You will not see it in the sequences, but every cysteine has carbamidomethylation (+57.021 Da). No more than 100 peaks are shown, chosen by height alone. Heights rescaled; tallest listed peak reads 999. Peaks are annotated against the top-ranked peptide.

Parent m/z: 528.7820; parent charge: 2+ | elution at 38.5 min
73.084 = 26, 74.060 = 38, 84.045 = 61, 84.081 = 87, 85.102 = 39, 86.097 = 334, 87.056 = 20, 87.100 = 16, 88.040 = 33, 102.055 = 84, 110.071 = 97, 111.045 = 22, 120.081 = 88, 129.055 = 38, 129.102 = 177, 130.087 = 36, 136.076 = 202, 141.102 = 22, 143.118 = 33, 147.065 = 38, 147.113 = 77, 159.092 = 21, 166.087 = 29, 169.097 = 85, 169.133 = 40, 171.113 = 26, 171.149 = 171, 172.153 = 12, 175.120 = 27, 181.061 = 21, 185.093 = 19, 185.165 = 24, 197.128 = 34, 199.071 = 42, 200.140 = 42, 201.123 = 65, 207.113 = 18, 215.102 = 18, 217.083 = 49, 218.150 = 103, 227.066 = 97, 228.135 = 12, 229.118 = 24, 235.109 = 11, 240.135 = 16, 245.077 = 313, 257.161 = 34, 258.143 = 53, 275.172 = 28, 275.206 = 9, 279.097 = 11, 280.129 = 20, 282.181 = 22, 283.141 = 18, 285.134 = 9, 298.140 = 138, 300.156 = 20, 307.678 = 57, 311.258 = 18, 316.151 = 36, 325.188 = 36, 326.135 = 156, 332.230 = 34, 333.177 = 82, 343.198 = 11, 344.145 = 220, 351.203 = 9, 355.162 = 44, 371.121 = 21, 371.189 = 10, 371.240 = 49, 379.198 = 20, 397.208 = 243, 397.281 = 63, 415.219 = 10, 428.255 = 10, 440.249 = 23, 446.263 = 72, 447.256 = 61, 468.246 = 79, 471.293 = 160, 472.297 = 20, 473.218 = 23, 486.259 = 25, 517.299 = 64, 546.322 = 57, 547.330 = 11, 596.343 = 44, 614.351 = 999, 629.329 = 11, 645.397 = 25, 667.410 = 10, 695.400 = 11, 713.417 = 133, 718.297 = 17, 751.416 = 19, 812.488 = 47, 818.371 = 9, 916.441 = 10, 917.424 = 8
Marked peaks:
84.045	immonium E-H2O
84.081	immonium K-NH3
86.097	immonium L/I
87.100	immonium L/I 13C
88.040	immonium D
102.055	a1
129.102	y1-H2O
130.087	y1-NH3
141.102	int(PA-CO)
147.113	y1
169.097	int(PA)
169.133	int(VP-CO)
197.128	int(VP)
200.140	y2-H2O
201.123	y2-NH3
215.102	int(DV)
217.083	a2
218.150	y2
227.066	b2-H2O
229.118	int(LD)
245.077	b2
282.181	int(PAL)
300.156	int(ALD)
307.678	y6^2
316.151	a3
326.135	b3-H2O
333.177	y3
344.145	b3
397.208	int(PALD)
428.255	y4-H2O
446.263	y4
468.246	int(PALDA)
517.299	y5
596.343	y6-H2O
614.351	y6
713.417	y7
812.488	y8
Best hit: EDVVPALDAK
Estimated confidence: almost certain, 99%
Other possibilities: none in contention
Mods: none | Elemental formula: C46H77N11O17 | Theoretical neutral mass: 1055.5499 Da | Bond coverage: 8 of 9 | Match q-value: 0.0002 | From protein: Proline--tRNA ligase (SMACR_01158, A0A8S8ZFQ8) | Neutral mass: 1055.549 Da

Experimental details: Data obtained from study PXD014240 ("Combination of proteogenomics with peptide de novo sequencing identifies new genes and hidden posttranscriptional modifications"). Origin (species): Sordaria macrospora. Conditions of this sample: strain: R19027 (wild type); genotype: wild type; genome: PRJNA391581; material: mycelium; time: 7 days; medium: BMM liquid medium; method: trypsin digestion, pH 8. enzyme=trypsin.